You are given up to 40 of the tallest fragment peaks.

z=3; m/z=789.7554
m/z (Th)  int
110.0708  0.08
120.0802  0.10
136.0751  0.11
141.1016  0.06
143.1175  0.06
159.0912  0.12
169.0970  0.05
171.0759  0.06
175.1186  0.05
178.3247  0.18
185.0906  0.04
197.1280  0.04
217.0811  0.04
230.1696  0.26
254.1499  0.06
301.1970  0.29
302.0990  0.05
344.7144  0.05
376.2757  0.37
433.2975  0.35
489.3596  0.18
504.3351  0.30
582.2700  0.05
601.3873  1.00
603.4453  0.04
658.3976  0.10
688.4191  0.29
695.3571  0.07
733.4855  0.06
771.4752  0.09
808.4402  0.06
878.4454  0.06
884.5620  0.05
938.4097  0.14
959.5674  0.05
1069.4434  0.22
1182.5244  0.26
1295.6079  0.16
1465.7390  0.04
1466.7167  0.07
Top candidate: DEGWLAEHMLILGITSPAGK(tmt) (0.99)
Formula: C104[13C]4H172N25[15N]O31S; Precursor mass error: -2.7 ppm; Neutral mass: 2366.244 Da
Labelled peaks: y1+ = 376.28, y2+ = 433.30, y3+ = 504.34, y4+ = 601.39, y4++ = 301.20, y5+ = 688.42, y5++ = 344.71, y8+ = 959.57, b3+ = 302.10, b8+ = 938.41, b9+ = 1069.44, b10+ = 1182.52, b11+ = 1295.61, a2+ = 217.08, internal-PA-CO = 141.10, internal-PA = 169.10, internal-SP = 185.09, imm(H) = 110.07, imm(W) = 159.09, whole tag = 230.17

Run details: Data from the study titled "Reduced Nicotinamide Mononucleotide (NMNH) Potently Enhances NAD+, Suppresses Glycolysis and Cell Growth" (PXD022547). Sample organism: Homo sapiens. The study tests whether reduced nicotinamide mononucleotide (NMNH) raises NAD+ and NADH more strongly than NMN and how it affects glycolysis, the TCA cycle and cell growth. Proteomics of human cultured cells treated with NMNH or control used TMT sixplex labelling, so each run holds a mix of conditions, apparently split into HPLC fractions. Sample details: material: cultured cells. Digested with trypsin. Fragment spectra were generated by HCD and measured on Orbitrap Fusion Lumos.